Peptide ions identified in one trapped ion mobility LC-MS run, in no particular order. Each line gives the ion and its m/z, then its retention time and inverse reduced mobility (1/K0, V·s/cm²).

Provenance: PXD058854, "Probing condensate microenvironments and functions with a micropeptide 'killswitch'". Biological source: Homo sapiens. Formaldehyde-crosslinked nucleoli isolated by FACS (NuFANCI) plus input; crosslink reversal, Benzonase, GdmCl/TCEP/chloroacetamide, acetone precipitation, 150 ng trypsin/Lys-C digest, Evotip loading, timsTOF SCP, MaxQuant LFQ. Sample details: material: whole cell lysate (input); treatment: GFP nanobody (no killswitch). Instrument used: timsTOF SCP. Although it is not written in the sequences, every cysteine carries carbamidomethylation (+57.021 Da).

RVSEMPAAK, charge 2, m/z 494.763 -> 1/K0 0.830, RT 11.8 min
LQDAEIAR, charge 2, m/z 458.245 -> 1/K0 0.812, RT 15.7 min
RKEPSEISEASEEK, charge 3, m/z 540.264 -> 1/K0 0.844, RT 11.9 min
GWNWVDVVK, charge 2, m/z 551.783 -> 1/K0 0.847, RT 45.1 min
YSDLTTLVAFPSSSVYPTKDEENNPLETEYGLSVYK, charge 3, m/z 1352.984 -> 1/K0 1.203, RT 55.1 min
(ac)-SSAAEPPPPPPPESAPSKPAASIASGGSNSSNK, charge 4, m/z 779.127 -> 1/K0 1.099, RT 26.4 min
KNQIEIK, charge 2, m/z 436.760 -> 1/K0 0.785, RT 14.4 min
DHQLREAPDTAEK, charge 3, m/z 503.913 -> 1/K0 0.822, RT 11.7 min
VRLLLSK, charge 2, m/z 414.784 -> 1/K0 0.784, RT 23.9 min
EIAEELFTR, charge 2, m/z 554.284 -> 1/K0 0.867, RT 35.8 min
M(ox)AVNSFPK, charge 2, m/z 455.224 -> 1/K0 0.792, RT 23.3 min
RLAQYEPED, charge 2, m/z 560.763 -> 1/K0 0.860, RT 17.5 min
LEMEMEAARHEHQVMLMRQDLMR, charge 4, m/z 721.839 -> 1/K0 0.930, RT 36.5 min
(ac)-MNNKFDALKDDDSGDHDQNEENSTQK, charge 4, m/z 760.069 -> 1/K0 0.914, RT 24.0 min
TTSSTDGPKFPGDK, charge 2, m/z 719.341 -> 1/K0 0.961, RT 16.2 min
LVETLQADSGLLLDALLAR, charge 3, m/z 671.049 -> 1/K0 0.951, RT 62.9 min